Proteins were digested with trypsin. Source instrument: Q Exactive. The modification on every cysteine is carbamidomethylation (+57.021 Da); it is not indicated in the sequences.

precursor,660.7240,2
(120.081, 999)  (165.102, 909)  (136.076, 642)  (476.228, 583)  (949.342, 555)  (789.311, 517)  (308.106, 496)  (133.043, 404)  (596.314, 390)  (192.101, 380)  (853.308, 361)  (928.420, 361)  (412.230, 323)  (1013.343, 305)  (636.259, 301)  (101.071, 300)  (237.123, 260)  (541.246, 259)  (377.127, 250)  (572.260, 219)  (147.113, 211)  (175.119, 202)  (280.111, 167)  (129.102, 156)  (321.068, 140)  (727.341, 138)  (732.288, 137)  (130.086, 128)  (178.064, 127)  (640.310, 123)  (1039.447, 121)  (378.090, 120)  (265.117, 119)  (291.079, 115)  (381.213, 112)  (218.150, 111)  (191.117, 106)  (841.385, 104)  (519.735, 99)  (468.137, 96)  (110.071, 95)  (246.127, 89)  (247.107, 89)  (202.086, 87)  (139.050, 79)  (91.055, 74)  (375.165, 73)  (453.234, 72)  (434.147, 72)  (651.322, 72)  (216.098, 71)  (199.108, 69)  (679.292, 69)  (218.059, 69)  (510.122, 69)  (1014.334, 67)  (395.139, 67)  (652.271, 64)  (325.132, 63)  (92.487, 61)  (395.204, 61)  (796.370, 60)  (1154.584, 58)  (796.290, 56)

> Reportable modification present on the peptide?
Yes, the peptide carries oxidation on M9.

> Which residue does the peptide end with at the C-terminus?
It is arginine (R).

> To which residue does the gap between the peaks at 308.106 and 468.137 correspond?
The observed gap, 160.031, agrees with the residue mass of cysteine (C) with carbamidomethylation, 160.031.

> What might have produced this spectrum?
FCCGCCPGM[Oxidation]R
Conf.: 98%

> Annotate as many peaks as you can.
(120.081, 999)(imm(F))  (165.102, 909)(n/a)  (136.076, 642)(n/a)  (476.228, 583)(y4)  (949.342, 555)(y8-CH4SO)  (789.311, 517)(y7-CH4SO)  (308.106, 496)(b2)  (133.043, 404)(imm(C(cam)))  (596.314, 390)(n/a)  (192.101, 380)(n/a)  (853.308, 361)(y7)  (928.420, 361)(n/a)  (412.230, 323)(y4-CH4SO)  (1013.343, 305)(y8)  (636.259, 301)(y5)  (101.071, 300)(n/a)  (237.123, 260)(n/a)  (541.246, 259)(n/a)  (377.127, 250)(n/a)  (572.260, 219)(y5-CH4SO)  (147.113, 211)(n/a)  (175.119, 202)(y1)  (280.111, 167)(a2)  (129.102, 156)(n/a)  (321.068, 140)(n/a)  (727.341, 138)(n/a)  (732.288, 137)(y6-CH4SO)  (130.086, 128)(n/a)  (178.064, 127)(n/a)  (640.310, 123)(n/a)  (1039.447, 121)(n/a)  (378.090, 120)(int(CCG))  (265.117, 119)(n/a)  (291.079, 115)(n/a)  (381.213, 112)(n/a)  (218.150, 111)(n/a)  (191.117, 106)(n/a)  (841.385, 104)(n/a)  (519.735, 99)(n/a)  (468.137, 96)(b3)  (110.071, 95)(n/a)  (246.127, 89)(n/a)  (247.107, 89)(n/a)  (202.086, 87)(n/a)  (139.050, 79)(n/a)  (91.055, 74)(n/a)  (375.165, 73)(n/a)  (453.234, 72)(n/a)  (434.147, 72)(n/a)  (651.322, 72)(n/a)  (216.098, 71)(n/a)  (199.108, 69)(n/a)  (679.292, 69)(n/a)  (218.059, 69)(n/a)  (510.122, 69)(n/a)  (1014.334, 67)(n/a)  (395.139, 67)(n/a)  (652.271, 64)(n/a)  (325.132, 63)(n/a)  (92.487, 61)(n/a)  (395.204, 61)(n/a)  (796.370, 60)(n/a)  (1154.584, 58)(n/a)  (796.290, 56)(y6)
Likely interfering peptide: YTQSNSVCYAK/2 at m/z 660.80, with y1 147.113, y2 218.150, b2 265.117, y3 381.213, y4 541.246, y5 640.310, y6 727.341, y7 841.385, y8 928.420